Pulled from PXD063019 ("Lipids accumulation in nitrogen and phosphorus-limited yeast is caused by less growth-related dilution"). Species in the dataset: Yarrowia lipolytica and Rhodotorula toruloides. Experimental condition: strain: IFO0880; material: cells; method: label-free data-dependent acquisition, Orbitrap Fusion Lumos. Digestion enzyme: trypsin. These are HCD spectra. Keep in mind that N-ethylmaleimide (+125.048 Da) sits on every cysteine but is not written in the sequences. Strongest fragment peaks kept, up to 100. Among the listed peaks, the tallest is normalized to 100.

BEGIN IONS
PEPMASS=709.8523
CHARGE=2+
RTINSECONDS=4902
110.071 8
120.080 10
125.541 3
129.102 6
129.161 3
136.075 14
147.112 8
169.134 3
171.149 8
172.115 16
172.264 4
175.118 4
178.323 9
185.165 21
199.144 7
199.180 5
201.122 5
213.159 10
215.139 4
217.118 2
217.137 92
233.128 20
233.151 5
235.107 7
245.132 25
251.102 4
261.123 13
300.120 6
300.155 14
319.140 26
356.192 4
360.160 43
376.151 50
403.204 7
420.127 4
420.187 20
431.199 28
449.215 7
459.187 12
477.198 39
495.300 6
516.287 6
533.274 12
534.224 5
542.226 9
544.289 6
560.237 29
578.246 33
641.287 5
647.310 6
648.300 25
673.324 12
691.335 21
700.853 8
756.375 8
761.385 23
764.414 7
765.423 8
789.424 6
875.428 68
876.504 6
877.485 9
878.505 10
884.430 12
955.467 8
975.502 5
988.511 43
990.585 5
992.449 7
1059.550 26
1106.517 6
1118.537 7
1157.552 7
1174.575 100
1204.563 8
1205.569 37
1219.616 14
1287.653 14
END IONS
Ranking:
  MLDALNLDITHY: very strong, 99%
Elemental formula: C63H99N15O20S; Calculated mass: 1417.6912 Da; Error: -0.8 ppm; Share of listed intensity explained: 52%; Cleavages seen: 10 of 11; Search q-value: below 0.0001; Stretches of unproven order: H11-Y12
Fragment ions: y2 (319.140); y3 (420.187); y4 (533.274); y5 (648.300); y6 (761.385); y7 (875.428); y8 (988.511); y9 (1059.550); y10 (1174.575); y11 (1287.653); b2 (245.132); b3 (360.160); b4 (431.199); y10-NH3 (1157.552); b11-H2O (1219.616); a2 (217.137); a4 (403.204); precursor-H2O++ (700.853); internal IT (215.139); internal LDA (300.155); Imm-H (110.071); Imm-Y (136.075)